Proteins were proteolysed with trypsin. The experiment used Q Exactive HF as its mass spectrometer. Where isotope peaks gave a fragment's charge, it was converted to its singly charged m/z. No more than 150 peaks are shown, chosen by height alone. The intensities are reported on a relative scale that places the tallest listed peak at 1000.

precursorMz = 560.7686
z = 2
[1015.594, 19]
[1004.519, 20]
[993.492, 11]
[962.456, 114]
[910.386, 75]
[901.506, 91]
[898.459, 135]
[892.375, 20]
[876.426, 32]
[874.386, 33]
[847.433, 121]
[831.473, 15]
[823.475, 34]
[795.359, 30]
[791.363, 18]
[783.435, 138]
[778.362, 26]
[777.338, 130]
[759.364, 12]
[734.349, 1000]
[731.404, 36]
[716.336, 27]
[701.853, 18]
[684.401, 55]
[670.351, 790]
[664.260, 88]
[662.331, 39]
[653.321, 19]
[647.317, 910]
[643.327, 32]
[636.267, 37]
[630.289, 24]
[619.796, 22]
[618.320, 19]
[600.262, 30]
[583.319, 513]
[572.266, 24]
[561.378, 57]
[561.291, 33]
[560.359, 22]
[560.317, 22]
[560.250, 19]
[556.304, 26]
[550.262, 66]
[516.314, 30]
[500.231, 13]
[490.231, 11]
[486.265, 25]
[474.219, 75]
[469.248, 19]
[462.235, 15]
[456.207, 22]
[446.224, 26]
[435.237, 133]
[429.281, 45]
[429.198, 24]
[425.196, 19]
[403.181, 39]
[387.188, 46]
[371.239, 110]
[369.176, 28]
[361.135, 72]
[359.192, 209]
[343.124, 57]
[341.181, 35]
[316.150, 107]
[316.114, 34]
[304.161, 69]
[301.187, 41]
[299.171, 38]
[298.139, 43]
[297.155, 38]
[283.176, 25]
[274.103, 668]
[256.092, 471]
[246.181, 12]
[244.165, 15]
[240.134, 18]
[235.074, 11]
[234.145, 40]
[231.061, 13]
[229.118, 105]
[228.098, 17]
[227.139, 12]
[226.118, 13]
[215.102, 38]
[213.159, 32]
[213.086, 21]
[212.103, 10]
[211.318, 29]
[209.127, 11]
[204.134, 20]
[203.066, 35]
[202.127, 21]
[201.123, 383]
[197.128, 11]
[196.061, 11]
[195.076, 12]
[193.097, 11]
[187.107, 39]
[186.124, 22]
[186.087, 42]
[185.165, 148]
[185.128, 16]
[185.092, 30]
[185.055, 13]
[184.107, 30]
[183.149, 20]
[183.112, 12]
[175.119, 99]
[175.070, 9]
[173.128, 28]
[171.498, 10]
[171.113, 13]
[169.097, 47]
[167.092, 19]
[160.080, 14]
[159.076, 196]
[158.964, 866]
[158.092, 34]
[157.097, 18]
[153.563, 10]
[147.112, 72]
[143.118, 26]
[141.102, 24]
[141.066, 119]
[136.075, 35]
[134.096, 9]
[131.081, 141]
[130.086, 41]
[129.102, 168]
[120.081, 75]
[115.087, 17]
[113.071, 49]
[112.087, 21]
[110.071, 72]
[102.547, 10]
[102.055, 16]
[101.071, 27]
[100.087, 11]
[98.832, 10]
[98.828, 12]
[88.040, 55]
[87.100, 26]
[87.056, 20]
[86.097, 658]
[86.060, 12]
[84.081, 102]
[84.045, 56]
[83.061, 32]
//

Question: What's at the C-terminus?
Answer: Arginine, written R.

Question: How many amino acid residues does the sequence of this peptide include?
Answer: It contains 10 residues.

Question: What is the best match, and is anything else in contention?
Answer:
  ASDISPDLM[Oxidation]R [99%]

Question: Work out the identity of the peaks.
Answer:
86.097 → imm. L/I
87.100 → imm. L/I isotope
88.040 → imm. D
112.087 → imm. R-17
131.081 → a2
141.066 → b2-18
157.097 → internal SP-28
158.092 → y1-17
159.076 → b2
160.080 → b2 isotope
173.128 → internal IS-28
175.070 → internal SD-28
175.119 → y1
183.112 → internal IS-18
185.055 → internal SD-18
185.092 → internal SP
201.123 → internal IS
202.127 → internal IS isotope
203.066 → internal SD
213.086 → internal PD
229.118 → internal DI
256.092 → b3-18
274.103 → b3
298.139 → internal SDI-18
316.150 → internal SDI
359.192 → a4
369.176 → b4-18
371.239 → y3-64
387.188 → b4
403.181 → internal SDIS
435.237 → y3
446.224 → a5
456.207 → b5-18
474.219 → b5
486.265 → y4-64
550.262 → y4
583.319 → y5-64
630.289 → y5-17
647.317 → y5
670.351 → y6-64
716.336 → y6-18
734.349 → y6
783.435 → y7-64
847.433 → y7
898.459 → y8-64
962.456 → y8

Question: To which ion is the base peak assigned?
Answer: You are looking at y6 at m/z 734.349, which corresponds to the last 6 residues (SPDLMR), charge 1+.

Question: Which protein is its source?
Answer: Putative UDP-glucose 4-epimerase (NCAV_1209, A0A2K5ARV2), residues 270 to 279.

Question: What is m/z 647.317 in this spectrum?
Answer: Assignment for m/z 647.317: y5, i.e. the last 5 residues (PDLMR), charge 1+.